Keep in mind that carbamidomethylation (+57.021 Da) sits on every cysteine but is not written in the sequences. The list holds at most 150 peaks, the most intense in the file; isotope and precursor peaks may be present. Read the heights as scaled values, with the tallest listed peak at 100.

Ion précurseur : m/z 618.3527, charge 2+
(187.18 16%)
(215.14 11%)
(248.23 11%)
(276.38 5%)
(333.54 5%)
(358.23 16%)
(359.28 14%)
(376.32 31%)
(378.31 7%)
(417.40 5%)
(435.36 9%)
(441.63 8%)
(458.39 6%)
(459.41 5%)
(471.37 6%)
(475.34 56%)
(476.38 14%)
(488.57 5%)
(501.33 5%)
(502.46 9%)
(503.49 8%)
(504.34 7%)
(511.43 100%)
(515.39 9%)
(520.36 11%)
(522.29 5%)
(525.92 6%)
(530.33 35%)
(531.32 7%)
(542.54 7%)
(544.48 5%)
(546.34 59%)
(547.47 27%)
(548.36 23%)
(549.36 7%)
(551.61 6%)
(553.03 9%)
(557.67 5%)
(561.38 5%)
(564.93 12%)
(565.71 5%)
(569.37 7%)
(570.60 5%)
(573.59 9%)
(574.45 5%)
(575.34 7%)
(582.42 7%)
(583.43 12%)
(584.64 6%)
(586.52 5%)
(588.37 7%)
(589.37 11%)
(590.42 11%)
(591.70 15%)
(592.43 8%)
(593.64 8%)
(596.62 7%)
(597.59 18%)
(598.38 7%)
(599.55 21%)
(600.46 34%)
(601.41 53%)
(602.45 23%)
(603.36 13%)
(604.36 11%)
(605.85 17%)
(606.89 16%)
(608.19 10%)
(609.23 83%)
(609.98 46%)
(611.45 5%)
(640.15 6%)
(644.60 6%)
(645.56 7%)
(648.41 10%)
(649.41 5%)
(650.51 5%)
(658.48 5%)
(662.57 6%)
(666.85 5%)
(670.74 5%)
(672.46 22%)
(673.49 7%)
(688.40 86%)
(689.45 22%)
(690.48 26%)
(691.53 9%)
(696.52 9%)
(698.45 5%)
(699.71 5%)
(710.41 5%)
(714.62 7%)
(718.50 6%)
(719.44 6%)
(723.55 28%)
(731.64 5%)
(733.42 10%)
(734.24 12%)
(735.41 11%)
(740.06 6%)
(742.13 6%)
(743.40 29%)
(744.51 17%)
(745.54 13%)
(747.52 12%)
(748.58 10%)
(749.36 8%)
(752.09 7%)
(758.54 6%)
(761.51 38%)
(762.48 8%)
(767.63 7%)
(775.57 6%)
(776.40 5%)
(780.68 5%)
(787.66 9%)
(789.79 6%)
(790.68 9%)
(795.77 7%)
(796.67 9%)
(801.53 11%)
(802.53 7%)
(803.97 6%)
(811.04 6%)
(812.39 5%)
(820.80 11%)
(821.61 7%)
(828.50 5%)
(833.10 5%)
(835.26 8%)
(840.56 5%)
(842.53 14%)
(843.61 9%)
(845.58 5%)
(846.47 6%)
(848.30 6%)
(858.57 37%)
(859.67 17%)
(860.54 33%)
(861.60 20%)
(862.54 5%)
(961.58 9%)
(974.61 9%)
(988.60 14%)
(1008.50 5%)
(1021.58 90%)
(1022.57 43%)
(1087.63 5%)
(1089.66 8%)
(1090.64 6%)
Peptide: TIYGLAAAVQTK
Confidence in the match: confident, 99%
Formula: C56H94N14O17
Calculated monoisotopic mass: 1234.6921 Da
Precursor error: -1.0 ppm
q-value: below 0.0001
Measured neutral mass: 1234.691 Da
Order not shown by the fragments: T1-I2
Matched peaks:
a2: 187.18
b2: 215.14
y2: 248.23
y3-18: 358.23
y3: 376.32
b3: 378.31
b4: 435.36
y4: 475.34
y4 isotope: 476.38
y10^2+: 511.43
a5: 520.36
b5-18: 530.33
b5-18 isotope: 531.32
y5: 546.34
y5 isotope: 547.47
b5: 548.36
b5 isotope: 549.36
b6-18: 601.41
b6-18 isotope: 602.45
p-18^2+: 609.23
b7-18: 672.46
b7-18 isotope: 673.49
y7: 688.40
y7 isotope: 689.45
b7: 690.48
b7 isotope: 691.53
b8-18: 743.40
b8-18 isotope: 744.51
b8: 761.51
b8 isotope: 762.48
y8: 801.53
y8 isotope: 802.53
y9-18: 840.56
b9-18: 842.53
b9-18 isotope: 843.61
y9: 858.57
y9 isotope: 859.67
b9: 860.54
b9 isotope: 861.60
b10: 988.60
y10: 1021.58
y10 isotope: 1022.57
b11: 1089.66
b11 isotope: 1090.64

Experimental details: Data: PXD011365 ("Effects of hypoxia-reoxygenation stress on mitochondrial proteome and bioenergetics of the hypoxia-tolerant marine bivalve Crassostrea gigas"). Sample from Magallana gigas. The sample: material: gill mitochondria; extract: phosphoprotein-enriched mitochondrial proteins. Cleaved with trypsin. Fragments were measured at unit resolution, so match them within 0.5 m/z.